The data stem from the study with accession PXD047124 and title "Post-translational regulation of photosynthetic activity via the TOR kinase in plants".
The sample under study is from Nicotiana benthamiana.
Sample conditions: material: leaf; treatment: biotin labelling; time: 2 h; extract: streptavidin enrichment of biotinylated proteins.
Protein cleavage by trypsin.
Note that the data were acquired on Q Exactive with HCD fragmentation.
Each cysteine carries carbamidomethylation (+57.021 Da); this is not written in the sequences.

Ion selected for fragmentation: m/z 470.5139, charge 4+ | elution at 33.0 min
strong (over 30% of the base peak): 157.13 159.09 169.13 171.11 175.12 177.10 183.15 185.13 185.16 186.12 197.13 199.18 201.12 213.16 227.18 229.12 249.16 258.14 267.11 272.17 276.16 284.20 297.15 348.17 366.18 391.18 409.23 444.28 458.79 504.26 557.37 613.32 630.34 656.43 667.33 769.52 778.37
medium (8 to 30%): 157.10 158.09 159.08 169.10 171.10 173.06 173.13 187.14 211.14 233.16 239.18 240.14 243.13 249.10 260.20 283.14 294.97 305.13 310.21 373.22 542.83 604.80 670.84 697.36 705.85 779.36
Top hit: EHVIKPVIPAQYLDEK (prob. 0.99)
Molecular formula: C87H139N21O25
Neutral mass: 1878.026 Da
Residues whose order the peaks leave open: E1-H2, K5-I8, P9-A10, E15-K16
Identified fragments: b4^2 = 240.14, b2-H2O = 249.10, y2-H2O = 258.14, b2 = 267.11, y2 = 276.16, internal PAQ = 297.15, internal PVI = 310.21, b3-H2O = 348.17, b3 = 366.18, y3 = 391.18, b8^2 = 458.79, y4 = 504.26, b10^2 = 542.83, y5 = 667.33, y6-NH3 = 778.37